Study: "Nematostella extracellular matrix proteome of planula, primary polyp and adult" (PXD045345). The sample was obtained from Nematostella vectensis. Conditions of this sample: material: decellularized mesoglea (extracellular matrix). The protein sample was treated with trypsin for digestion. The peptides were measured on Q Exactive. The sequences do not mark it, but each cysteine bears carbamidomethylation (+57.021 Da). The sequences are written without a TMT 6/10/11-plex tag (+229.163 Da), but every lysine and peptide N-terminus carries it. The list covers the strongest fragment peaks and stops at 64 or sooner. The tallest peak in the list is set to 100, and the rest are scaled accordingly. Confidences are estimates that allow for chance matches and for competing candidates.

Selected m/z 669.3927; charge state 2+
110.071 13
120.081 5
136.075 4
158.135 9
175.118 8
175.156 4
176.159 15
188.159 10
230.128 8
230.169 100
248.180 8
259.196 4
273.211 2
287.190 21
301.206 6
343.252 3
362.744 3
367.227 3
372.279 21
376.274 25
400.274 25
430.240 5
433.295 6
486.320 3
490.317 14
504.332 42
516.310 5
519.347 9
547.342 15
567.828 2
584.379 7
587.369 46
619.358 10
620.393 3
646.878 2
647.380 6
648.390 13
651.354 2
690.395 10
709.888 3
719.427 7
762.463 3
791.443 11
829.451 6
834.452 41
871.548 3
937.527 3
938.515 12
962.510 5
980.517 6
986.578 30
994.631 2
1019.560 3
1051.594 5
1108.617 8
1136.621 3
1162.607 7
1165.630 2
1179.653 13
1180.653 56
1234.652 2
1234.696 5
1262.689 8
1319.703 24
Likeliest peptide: GLFTADQK
Match probability: 0.99
PTMs: only the fixed ones
Calculated mass: 1336.7756 Da
Share of listed intensity explained: 50%
Bonds covered: 7 of 7
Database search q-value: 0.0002
Fragment assignments:
whole tag	230.169
y2	504.332
b6	834.452
y1	376.274
b2	400.274
b1	287.190
a2	372.279
b3	547.342
b4	648.390
y6	938.515
y5	791.443
y4	690.395
y3	619.358
a3	519.347
b5	719.427
b7	962.510
Imm-F	120.081
y7	1051.594
a1	259.196
a4	620.393
y2-H2O	486.320